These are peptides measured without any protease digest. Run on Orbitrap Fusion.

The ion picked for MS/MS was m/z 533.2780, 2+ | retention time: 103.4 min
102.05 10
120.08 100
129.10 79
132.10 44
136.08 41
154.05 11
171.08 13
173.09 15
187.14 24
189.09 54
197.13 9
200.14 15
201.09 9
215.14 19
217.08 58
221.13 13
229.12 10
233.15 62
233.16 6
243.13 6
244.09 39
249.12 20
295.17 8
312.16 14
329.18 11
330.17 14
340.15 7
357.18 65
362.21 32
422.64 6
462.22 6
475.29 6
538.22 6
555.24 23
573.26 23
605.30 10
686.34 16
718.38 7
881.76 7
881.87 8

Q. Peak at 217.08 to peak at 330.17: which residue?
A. The gap equals 113.09 and corresponds to leucine or isoleucine (L/I), which has a residue mass of 113.08.

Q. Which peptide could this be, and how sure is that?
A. SEIDQLFTI [99%]

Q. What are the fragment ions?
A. [(132.10, "y1"), (233.15, "y2"), (217.08, "b2"), (330.17, "b3"), (573.26, "b5"), (686.34, "b6"), (215.14, "y2-H2O"), (362.21, "y3-H2O"), (475.29, "y4-H2O"), (718.38, "y6-H2O"), (312.16, "b3-H2O"), (555.24, "b5-H2O"), (189.09, "a2"), (221.13, "internal-FT-CO"), (229.12, "internal-ID"), (243.13, "internal-EI"), (244.09, "internal-DQ"), (249.12, "internal-FT"), (357.18, "internal-IDQ"), (102.05, "imm E"), (120.08, "imm F")]

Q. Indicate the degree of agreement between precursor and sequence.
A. Calc. m/z 533.2768, error +2.3 ppm.

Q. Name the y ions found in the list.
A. y1 and y2.

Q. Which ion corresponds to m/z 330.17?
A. The signal at m/z 330.17 is annotated b3: the first 3 residues (SEI), charge 1+.